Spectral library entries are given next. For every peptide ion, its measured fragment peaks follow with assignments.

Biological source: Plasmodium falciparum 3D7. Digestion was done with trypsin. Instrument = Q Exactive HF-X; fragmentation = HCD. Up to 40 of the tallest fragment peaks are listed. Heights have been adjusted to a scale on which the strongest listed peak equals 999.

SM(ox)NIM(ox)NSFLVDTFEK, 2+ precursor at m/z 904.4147
129.103: 244 "y1-H2O+"
147.113: 197 "y1+"
154.050: 363
169.098: 170
171.077: 191 "b2-CH4SO+"
190.987: 189
200.140: 279
221.129: 577 "int TF-CO"
235.075: 999 "b2+"
249.124: 332 "int TF"
262.024: 495
285.120: 210 "b3-CH4SO+"
326.172: 124
332.161: 212
349.118: 791 "b3+"
350.173: 147
375.172: 158 "int M(ox)NI"
423.225: 258 "y3+"
431.219: 138
434.206: 392 "a4+"
462.201: 316 "b4+"
479.153: 142
512.274: 179
524.273: 491 "y4+"
639.300: 824 "y5+"
738.370: 496 "y6+"
779.432: 602
791.433: 130
817.450: 169
851.454: 399 "y7+"
880.481: 307
993.564: 220
998.524: 340 "y8+"
1085.553: 325 "y9+"
1199.598: 478 "y10+"
1209.626: 122
1282.636: 410 "y11-CH4SO+"
1346.633: 437 "y11+"
1395.713: 153 "y12-CH4SO+"
1403.836: 139
Posterior probability: 99%